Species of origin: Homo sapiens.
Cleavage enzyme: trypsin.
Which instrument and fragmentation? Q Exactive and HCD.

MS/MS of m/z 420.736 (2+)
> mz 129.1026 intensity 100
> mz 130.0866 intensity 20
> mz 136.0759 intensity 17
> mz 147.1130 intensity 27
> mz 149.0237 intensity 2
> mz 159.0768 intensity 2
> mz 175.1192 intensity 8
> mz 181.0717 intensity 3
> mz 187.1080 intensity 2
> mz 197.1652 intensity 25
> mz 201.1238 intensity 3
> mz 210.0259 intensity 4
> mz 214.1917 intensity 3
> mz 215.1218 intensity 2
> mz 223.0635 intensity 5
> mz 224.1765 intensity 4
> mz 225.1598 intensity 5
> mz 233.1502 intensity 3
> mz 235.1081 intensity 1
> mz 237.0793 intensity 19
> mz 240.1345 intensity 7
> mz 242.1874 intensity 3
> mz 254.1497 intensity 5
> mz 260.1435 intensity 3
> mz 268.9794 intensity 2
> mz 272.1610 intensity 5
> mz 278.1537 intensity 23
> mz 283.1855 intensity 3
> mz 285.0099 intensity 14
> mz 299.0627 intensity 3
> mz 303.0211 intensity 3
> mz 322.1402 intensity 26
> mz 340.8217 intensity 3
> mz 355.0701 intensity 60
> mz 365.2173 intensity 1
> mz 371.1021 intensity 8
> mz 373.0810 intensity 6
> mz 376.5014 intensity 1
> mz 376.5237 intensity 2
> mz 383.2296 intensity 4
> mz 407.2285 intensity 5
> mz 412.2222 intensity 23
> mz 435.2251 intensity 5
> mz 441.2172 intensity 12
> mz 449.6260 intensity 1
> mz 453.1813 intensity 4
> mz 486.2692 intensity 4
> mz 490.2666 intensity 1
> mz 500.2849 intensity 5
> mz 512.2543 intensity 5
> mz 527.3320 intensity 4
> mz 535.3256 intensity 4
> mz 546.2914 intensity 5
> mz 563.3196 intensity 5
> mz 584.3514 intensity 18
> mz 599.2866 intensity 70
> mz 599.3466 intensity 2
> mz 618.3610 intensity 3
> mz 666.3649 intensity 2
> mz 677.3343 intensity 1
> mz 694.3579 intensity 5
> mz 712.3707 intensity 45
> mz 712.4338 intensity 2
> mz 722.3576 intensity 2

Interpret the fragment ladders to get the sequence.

A neutral mass of 839.457 Da follows from the precursor at m/z 420.736 with charge 2+.

Reading the y ions from the C-terminus, with water plus a proton (19.018) as the start:
y1 147.1130: +128.0952 = K
y2 278.1537: +131.0407 = M
y3 441.2172: +163.0635 = Y
y4 512.2543: +71.0371 = A
y5 599.2866: +87.0323 = S
y6 712.3707: +113.0841 = L/I
How far from the last y ion to MH+? 128.09 = K

Reading the b ions from the N-terminus, with a proton (1.007) as the start:
b2 242.1874: +241.1801 = maybe K + L/I; order not shown
b? 563.3196: +321.1322 = a gap (residues unknown)
b? 694.3579: +131.0383 = M
Taking water and the last b ion from MH+ leaves 128.10 = K

The spectrum is assigned to KISAYMK, calculated mass 839.458 Da. These steps cannot tell L from I.

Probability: 99%
Assigned peaks: 129.1026 -> y1-H2O, 130.0866 -> y1-NH3, 136.0759 -> imm Y, 147.1130 -> y1, 159.0768 -> int. SA, 201.1238 -> int. IS, 214.1917 -> a2, 224.1765 -> b2-H2O, 225.1598 -> b2-NH3, 235.1081 -> int. AY, 242.1874 -> b2, 254.1497 -> int. ISA-H2O, 260.1435 -> y2-H2O, 272.1610 -> int. ISA, 278.1537 -> y2, 322.1402 -> int. SAY, 383.2296 -> b4-NH3, 412.2222 -> precursor-NH3²⁺, 435.2251 -> int. ISAY, 441.2172 -> y3, 453.1813 -> int. SAYM, 512.2543 -> y4, 535.3256 -> a5, 546.2914 -> b5-NH3, 563.3196 -> b5, 599.2866 -> y5, 666.3649 -> a6, 677.3343 -> b6-NH3, 694.3579 -> b6, 712.3707 -> y6